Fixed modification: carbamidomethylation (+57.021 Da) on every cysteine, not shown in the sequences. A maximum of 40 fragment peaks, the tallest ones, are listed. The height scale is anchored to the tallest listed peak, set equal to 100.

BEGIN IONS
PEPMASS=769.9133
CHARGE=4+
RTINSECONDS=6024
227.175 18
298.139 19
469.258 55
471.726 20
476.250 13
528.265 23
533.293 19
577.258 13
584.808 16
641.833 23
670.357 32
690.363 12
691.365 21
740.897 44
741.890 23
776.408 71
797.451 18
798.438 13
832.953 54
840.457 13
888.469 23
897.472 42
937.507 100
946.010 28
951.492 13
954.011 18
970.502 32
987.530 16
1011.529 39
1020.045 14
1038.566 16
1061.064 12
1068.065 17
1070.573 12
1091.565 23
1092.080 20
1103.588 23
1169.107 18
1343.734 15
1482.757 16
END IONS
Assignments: y5 (577.258), y11 2+ (690.363), y12 2+ (740.897), y13 2+ (776.408), y14 2+ (832.953), y15 2+ (897.472), y16 2+ (954.011), y17 2+ (1011.529), y18 2+ (1068.065), y19 2+ (1103.588), y20 2+ (1169.107), y23 4+ (670.357), b23 2+ (1343.734), y15-H2O 2+ (888.469), b9-NH3 (1038.566), b15-H2O 2+ (840.457), int LL (227.175)
Best match: [Carbamyl]-ELLNVKMALDIEIATYRKLLEGEESR, high, 90%
Modified residues: carbamylation on the N-terminus; Chemical formula: C134H226N36O44S; Precursor mass error: -1.1 ppm; Intensity explained: 46%; Backbone bonds with an ion: 13 of 25; Source protein: Peripherin (PRPH, P41219); Residues: 381-406

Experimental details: The analysed material came from Homo sapiens. Conditions of this sample: material: lung tissue; clinical group: adjacent non-malignant lung tissue; method: nanoLC-MS/MS, Q Exactive Plus, data-dependent, label-free. Fragment ions were generated by HCD.